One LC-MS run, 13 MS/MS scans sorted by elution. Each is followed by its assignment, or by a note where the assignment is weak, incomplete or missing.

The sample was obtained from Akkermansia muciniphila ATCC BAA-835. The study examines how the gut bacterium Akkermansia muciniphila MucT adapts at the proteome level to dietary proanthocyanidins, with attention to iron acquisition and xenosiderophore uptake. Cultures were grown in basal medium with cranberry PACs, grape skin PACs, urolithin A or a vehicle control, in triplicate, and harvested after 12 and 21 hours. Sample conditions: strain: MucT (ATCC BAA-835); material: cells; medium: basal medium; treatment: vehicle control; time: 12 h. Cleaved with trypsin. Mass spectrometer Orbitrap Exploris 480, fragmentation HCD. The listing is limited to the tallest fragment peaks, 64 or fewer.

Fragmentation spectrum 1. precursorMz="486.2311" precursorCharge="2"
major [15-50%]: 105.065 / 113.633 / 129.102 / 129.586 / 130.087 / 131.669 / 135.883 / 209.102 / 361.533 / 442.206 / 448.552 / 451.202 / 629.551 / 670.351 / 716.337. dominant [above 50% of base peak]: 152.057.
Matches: no peptide assigned

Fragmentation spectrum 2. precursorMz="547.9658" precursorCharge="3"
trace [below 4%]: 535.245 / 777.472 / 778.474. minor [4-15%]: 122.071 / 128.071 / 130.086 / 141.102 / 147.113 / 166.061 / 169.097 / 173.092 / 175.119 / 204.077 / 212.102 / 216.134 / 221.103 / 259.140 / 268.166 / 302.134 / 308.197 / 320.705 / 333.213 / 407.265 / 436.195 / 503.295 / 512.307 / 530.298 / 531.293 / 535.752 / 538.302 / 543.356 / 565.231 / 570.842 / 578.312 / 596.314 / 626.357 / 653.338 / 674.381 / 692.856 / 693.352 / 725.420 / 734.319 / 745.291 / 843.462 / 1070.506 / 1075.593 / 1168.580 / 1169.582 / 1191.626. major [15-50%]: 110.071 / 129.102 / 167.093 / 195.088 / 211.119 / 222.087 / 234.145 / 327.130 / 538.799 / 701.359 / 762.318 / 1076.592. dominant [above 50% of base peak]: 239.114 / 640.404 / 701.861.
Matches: {"KPSAELVQDPSGGTKK": "low"}
Annotation:
mz,ion
129.102,y_1-H2O
130.086,y_1-NH3
147.113,y_1
596.314,b_12-H2O++
626.357,b_6
674.381,y_7
725.420,b_7

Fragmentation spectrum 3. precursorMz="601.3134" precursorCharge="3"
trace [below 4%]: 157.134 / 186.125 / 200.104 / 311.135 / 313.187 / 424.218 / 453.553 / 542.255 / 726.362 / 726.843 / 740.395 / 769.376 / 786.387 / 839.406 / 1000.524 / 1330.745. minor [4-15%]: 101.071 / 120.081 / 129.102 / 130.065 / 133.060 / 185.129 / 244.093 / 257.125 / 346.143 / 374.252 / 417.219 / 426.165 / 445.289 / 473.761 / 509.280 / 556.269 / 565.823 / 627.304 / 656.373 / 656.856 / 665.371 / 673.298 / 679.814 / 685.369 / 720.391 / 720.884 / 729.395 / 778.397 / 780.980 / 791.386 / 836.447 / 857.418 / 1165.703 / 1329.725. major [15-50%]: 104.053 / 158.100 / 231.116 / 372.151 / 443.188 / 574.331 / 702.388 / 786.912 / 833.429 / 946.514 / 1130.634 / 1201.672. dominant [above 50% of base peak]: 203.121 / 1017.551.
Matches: {"LK[Acetyl]SHNYAIHYAESVK": "very low"}
Annotation:
mz,ion
417.219,y_7++
473.761,y_8++
509.280,y_9++
726.362,b_12-H2O++
833.429,y_7
946.514,y_8
1000.524,y_9-NH3
1017.551,y_9

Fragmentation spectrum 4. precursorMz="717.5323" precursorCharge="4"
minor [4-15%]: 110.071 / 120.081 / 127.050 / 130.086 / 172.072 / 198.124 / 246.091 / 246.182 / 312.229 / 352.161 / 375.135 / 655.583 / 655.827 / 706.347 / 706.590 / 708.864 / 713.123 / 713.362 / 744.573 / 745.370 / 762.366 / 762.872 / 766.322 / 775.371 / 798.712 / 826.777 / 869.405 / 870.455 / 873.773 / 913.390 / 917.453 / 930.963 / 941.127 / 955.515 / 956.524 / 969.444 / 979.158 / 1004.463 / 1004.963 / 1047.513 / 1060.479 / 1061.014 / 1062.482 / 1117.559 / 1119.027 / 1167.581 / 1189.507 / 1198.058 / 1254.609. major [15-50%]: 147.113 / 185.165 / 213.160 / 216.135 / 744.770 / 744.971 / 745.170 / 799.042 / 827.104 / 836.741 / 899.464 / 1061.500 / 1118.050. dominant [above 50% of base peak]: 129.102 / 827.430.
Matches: no peptide assigned

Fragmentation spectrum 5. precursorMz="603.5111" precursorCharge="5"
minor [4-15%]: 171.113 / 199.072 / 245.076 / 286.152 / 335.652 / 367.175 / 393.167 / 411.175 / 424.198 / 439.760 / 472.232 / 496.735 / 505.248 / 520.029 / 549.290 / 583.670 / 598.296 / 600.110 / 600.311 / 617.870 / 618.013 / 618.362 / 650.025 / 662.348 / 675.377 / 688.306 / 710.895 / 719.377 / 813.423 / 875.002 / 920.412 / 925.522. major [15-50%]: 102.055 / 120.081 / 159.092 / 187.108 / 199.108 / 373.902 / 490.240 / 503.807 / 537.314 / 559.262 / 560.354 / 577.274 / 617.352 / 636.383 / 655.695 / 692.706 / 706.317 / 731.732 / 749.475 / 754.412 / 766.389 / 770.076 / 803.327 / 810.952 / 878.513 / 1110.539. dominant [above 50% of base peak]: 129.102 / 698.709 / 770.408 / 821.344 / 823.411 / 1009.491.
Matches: not identified

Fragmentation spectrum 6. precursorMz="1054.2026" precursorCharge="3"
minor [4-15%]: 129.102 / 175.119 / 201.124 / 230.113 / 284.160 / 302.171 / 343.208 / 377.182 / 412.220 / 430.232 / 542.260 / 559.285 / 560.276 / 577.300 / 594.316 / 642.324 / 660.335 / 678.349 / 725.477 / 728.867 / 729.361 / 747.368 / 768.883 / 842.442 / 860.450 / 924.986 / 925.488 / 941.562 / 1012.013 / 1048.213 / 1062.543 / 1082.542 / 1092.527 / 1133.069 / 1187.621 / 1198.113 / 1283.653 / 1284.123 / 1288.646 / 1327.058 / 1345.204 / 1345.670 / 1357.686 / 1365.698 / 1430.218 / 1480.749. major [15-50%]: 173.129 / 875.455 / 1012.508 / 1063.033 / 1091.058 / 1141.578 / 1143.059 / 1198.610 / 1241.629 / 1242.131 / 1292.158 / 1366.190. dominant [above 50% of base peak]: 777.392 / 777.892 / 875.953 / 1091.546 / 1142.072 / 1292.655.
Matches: no confident match

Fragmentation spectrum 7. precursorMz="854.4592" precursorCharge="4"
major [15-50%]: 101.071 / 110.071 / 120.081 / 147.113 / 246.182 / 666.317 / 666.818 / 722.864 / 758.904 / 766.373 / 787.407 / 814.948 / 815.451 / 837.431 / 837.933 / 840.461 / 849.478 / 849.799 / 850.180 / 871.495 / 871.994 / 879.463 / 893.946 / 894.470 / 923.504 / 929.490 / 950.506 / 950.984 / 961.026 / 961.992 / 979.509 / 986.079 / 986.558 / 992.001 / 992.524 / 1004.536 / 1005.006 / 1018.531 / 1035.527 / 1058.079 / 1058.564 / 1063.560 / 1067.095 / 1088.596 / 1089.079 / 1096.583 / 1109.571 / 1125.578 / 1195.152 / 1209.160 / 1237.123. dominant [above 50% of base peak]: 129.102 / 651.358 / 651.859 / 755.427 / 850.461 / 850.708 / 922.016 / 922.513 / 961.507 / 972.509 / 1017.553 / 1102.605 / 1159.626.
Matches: none found

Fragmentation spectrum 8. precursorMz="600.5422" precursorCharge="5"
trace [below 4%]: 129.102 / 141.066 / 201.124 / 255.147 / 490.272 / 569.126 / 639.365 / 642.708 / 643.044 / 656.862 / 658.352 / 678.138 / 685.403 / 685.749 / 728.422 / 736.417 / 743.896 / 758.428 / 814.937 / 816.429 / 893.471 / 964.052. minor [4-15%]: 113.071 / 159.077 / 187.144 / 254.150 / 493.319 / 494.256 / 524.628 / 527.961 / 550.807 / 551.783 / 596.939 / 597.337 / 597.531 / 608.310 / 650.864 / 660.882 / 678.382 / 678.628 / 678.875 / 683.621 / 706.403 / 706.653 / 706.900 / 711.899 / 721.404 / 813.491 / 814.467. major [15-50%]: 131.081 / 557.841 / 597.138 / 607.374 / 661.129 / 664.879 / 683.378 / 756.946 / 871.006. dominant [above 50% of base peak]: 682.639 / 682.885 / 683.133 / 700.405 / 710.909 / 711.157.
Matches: no reliable match

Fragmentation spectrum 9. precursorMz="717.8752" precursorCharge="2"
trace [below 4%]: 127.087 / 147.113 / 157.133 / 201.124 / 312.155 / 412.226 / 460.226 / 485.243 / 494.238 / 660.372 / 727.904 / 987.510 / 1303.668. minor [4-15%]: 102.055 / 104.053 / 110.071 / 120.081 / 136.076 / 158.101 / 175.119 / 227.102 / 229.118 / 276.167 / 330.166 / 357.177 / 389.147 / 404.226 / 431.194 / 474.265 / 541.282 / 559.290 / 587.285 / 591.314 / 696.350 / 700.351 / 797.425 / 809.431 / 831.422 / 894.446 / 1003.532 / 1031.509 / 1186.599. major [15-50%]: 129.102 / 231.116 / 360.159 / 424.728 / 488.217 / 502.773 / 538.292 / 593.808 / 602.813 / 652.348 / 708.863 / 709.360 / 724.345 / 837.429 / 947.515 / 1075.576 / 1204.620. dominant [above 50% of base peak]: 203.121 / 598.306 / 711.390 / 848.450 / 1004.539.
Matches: no reliable match

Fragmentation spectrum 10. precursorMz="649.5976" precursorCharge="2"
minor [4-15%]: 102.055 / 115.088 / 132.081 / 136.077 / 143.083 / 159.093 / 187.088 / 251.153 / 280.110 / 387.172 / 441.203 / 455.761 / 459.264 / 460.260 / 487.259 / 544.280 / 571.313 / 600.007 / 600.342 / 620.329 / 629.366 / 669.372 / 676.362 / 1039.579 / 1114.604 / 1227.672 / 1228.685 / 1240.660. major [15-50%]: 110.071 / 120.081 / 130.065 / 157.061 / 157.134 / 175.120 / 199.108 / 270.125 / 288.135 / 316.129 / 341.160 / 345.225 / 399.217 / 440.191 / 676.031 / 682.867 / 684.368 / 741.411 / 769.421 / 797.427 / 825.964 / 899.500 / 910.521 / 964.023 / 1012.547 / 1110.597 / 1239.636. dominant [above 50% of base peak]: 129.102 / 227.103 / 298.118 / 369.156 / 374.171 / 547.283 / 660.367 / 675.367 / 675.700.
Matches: no confident match
Part of the spectrum fits: EWAAIPEFLGLKEAELHISDAVR (4+), giving y_1 175.120, b_2 316.129, y_3 345.225, y_5 547.283, y_6 660.367, y_7 797.427, y_10 1110.597, y_11 1239.636

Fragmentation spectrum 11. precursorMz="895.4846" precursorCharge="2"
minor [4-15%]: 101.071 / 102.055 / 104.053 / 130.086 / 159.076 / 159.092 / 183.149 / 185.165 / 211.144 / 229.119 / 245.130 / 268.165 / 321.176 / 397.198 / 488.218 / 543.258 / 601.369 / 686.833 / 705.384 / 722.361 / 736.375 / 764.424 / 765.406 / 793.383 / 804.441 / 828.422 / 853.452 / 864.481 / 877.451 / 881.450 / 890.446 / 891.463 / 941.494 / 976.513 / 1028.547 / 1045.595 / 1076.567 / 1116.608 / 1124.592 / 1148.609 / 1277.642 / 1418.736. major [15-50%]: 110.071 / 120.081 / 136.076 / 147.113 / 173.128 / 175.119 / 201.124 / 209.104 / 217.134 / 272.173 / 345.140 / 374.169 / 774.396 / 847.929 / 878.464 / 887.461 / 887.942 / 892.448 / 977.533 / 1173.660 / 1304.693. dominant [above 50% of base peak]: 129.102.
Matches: no confident match

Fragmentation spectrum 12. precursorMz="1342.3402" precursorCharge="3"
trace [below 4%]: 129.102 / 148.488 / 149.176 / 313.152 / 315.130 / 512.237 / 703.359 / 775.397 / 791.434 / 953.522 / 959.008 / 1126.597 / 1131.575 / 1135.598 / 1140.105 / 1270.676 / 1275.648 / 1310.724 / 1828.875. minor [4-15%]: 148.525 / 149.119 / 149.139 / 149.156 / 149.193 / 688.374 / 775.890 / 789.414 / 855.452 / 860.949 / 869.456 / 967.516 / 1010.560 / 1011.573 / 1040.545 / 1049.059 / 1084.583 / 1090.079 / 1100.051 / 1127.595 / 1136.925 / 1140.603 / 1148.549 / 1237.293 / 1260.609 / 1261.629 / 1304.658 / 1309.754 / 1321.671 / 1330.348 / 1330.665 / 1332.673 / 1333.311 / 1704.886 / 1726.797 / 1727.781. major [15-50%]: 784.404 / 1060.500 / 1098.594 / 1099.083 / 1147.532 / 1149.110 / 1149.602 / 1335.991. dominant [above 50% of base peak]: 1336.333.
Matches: {"QADWDAALRGVRLDGLPVYVTPGSCGLGTLSMFLNTCK": "low"}
Annotation:
mz,ion
129.102,y_1-H2O
315.130,b_3
775.397,b_14-H2O++
775.890,b_14-NH3++
784.404,b_14++
860.949,b_16-NH3++
869.456,b_16++
959.008,b_18-NH3++
967.516,b_18++
1040.545,b_19-NH3++
1090.079,b_20-NH3++
1140.105,b_21-H2O++
1140.603,b_21-NH3++
1149.110,b_21++
1149.602,b_21++ M+1
1321.671,b_12-H2O
1336.333,p-H2O+++

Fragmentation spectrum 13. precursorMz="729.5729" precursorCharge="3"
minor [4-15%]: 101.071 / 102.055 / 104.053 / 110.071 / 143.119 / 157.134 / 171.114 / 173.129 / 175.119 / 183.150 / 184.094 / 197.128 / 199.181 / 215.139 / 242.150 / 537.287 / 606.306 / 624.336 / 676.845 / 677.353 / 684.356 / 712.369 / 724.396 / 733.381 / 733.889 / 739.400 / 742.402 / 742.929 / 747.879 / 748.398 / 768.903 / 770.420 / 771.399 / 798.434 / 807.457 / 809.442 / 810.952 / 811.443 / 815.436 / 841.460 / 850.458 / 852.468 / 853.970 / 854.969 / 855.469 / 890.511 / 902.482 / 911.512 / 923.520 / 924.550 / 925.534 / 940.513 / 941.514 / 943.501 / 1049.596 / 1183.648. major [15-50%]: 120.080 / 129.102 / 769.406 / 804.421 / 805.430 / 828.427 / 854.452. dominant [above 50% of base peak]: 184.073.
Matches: unassigned